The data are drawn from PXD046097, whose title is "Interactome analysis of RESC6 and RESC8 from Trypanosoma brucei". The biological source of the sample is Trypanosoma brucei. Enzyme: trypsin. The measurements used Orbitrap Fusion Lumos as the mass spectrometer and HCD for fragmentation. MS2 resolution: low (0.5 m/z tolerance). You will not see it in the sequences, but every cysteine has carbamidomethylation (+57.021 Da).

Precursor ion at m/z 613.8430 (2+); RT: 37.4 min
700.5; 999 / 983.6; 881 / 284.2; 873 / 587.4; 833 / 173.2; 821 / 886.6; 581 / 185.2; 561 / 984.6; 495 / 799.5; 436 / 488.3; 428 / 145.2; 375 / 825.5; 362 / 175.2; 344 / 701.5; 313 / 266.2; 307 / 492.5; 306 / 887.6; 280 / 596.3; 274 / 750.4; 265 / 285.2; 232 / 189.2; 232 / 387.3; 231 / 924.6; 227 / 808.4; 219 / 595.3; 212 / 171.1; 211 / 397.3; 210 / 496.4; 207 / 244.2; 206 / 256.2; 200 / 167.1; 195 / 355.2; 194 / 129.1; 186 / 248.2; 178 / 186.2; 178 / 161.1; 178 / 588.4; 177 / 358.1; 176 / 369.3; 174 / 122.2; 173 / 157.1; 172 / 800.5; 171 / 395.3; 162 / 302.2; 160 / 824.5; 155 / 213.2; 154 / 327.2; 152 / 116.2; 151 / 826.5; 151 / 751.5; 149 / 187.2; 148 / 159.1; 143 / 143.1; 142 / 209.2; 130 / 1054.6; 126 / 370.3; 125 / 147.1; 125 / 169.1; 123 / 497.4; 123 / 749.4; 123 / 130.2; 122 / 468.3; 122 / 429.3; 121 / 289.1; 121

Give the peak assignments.
145.2 a2; 157.1 y1-H2O; 173.2 b2; 175.2 y1; 244.2 b3; 369.3 y3-H2O; 387.3 y3; 488.3 y4; 492.5 y9++; 587.4 y5; 588.4 y5 M+1; 700.5 y6; 701.5 y6 M+1; 799.5 y7; 800.5 y7 M+1; 886.6 y8; 887.6 y8 M+1; 983.6 y9; 984.6 y9 M+1; 1054.6 y10

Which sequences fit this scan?
TAAPSVIVTPDR, 99%

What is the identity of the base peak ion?
The peak at m/z 700.5 comes from y6, that is, the last 6 residues (IVTPDR), charge 1+.

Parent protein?
MSP domain-containing protein (Tb11.01.4810, Q382L3), residues 5 to 16.